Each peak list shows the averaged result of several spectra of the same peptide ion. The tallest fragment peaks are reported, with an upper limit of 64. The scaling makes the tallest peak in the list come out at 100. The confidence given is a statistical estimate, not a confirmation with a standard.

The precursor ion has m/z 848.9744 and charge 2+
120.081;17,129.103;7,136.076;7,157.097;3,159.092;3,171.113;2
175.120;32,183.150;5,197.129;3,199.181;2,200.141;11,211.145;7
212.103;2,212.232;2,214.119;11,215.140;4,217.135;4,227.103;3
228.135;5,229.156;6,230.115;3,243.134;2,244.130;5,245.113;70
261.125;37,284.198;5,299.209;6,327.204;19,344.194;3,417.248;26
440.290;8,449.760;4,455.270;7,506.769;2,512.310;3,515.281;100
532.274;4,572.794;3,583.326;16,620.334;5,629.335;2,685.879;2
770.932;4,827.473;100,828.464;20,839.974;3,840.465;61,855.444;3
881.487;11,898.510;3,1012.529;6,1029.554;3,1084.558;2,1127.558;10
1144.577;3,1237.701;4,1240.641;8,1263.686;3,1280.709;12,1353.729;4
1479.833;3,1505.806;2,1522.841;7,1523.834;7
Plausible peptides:
1) [+43.0058]-IGLLLDMPLRDIER [0.99]
Modifications: carbamylation on the N-terminus; Elemental formula: C74H129N21O22S; Theoretical neutral mass: 1695.9342 Da; From protein: DNA-directed RNA polymerase subunit beta' (rpoC, P0A8T7)
Peak annotations: y(1) +R at 175.120, y(3) +IE at 417.248, y(4) +D at 532.274, y(7) +PLR at 898.510, y(7)++ at 449.760, y(8) +M at 1029.554, y(8)++ at 515.281, y(9) +D at 1144.577, y(9)++ at 572.794, y(10)++ +L at 629.335, y(11)++ +L at 685.879, y(13)++ +GL at 770.932, b(1) +[+43.0058]-I at 157.097, b(2) +G at 214.119, b(3) +L at 327.204, b(4) +L at 440.290, b(11) at 1280.709, b(13) +IE at 1522.841, y(7)-NH3 at 881.487, y(8)-NH3 at 1012.529, y(8)-NH3++ at 506.769, y(9)-NH3 at 1127.558, y(10)-NH3 at 1240.641, y(10)-H2O++ at 620.334, y(11)-NH3 at 1353.729, y(13)-NH3 at 1523.834, b(11)-NH3 at 1263.686, b(13)-NH3 at 1505.806, a(1) at 129.103, a(3) at 299.209, precursor-H2O++ at 839.974, precursor-NH3++ at 840.465, internal GL at 171.113, internal PL-CO at 183.150, internal PL at 211.145, internal IE-CO at 215.140, internal IE at 243.134, internal GLL at 284.198

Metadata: The sample material stems from Escherichia coli. Precursors were fragmented using HCD.